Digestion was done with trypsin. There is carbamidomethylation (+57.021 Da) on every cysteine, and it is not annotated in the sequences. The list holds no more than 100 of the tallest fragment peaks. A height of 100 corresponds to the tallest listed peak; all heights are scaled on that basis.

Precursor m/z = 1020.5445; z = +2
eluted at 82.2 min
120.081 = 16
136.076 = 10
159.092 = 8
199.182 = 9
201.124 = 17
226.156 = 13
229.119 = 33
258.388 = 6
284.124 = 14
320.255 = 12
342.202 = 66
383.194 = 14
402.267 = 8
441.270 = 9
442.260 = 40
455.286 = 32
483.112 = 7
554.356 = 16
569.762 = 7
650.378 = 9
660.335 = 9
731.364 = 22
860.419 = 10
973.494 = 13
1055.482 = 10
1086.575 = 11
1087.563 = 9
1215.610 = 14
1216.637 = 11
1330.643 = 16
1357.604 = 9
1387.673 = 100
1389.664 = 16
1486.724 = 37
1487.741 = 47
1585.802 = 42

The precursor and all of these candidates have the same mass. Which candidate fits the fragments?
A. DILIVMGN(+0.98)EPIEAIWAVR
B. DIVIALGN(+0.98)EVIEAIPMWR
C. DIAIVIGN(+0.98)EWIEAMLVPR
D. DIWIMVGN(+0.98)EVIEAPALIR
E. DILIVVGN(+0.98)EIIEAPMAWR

Select E (DILIVVGN(+0.98)EIIEAPMAWR).

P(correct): 99%
Peaks accounted for: imm. W 159.09, a2 201.12, b2 229.12, b3 342.20, b4 455.29, b5 554.36, y5 660.34, y6 731.36, y7 860.42, y8 973.49, y9 1086.58, y10 1215.61, y11 1330.64, y12 1387.67, y13 1486.72, y14 1585.80